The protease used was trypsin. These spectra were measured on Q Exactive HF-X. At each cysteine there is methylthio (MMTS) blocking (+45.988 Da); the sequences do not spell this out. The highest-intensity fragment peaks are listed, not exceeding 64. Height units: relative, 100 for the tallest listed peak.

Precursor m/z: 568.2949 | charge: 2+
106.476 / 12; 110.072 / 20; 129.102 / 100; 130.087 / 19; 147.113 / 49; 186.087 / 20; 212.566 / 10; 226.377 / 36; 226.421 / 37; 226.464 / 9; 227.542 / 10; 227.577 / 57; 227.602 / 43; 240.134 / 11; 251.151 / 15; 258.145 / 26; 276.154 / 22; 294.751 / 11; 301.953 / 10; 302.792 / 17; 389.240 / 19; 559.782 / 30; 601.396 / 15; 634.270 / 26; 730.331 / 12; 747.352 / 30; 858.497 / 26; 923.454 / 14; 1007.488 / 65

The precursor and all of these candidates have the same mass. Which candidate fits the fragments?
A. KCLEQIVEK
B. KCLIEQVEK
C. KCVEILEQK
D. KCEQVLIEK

KCEQVLIEK (D).

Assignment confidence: 99%
Assignments: 129.102 [y1-H2O], 130.087 [y1-NH3], 147.113 [y1], 258.145 [y2-H2O], 276.154 [y2], 389.240 [y3], 559.782 [precursor-NH3++], 601.396 [y5], 634.270 [b5], 730.331 [b6-NH3], 747.352 [b6], 858.497 [y7], 1007.488 [y8]